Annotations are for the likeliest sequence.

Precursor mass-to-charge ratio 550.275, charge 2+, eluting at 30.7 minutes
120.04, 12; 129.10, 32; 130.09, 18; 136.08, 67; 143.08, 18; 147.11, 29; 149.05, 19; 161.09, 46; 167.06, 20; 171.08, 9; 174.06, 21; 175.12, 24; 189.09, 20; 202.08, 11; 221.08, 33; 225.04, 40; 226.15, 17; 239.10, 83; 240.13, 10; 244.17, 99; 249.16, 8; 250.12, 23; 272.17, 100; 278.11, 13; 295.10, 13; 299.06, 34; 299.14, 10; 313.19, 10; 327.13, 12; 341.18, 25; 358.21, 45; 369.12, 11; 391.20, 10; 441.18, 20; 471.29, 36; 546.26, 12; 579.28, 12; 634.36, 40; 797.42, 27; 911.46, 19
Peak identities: y1 +K (147.11), y2 +P (244.17), y3 +N (358.21), y4 +I (471.29), y5 +Y (634.36), y6 +Y (797.42), y7 +N (911.46), b2 +TS (189.09), y1-H2O (129.10), y1-NH3 (130.09), y2-H2O (226.15), y3-NH3 (341.18), b2-H2O (171.08), a2 (161.09), internal-SN (202.08), internal-NY-CO (250.12), internal-NY (278.11), internal-YY-CO (299.14), internal-YY (327.13), internal-YIN (391.20), internal-NYY (441.18), Y immonium (136.08)
Top hit: TSNYYINPK - 99%
Formula: C50H74N12O16 | Theoretical neutral mass: 1098.5346 Da | Explained intensity: 57% | Bond coverage: 7 of 8 | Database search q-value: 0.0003 | Neutral mass: 1098.535 Da | Stretches of unproven order: T1-S2

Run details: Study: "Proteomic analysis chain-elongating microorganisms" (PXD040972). Sample conditions: organism: Clostridium kluyveri-dominated enrichment culture; material: cell pellet; medium: mineral medium. Digest: trypsin. MS/MS on Q Exactive, fragmentation by HCD.